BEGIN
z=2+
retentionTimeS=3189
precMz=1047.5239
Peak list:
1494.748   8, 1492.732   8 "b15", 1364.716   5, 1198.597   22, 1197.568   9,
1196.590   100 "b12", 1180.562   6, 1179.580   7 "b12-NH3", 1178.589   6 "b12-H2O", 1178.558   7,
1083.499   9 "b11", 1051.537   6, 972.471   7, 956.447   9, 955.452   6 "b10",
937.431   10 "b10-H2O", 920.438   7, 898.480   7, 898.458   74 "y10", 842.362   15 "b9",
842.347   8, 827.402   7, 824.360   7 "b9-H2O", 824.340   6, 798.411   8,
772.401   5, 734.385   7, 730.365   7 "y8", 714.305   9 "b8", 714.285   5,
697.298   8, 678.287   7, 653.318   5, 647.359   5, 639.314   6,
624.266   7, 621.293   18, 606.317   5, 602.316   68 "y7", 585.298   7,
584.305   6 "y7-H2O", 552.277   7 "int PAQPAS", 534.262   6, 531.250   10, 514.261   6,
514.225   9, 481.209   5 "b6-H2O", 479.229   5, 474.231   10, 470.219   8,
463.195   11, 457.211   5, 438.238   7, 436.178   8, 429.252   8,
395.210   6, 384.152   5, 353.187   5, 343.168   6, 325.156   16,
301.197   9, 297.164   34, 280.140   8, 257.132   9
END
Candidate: EAGPSGSQQLQIPAQPASSLGA
Chance of being right: 90%
Formula: C88H144N26O33 | Matched intensity: 46% | Backbone bonds with an ion: 7 of 21 | Precursor neutral mass: 2093.033 Da | Specificity: one end was not made by the enzyme | Order not shown by the fragments: E1-Q8, P13-A14, P16-A22

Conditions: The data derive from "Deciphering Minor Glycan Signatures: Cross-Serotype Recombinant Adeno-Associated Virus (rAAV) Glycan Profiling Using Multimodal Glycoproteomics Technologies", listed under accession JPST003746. The sample: organism: adeno-associated virus (recombinant vector); strain: AAV serotype 5; material: purified recombinant AAV vector preparation. The protease here was Asp-N. Analysis was carried out on timsTOF fleX MALDI-2.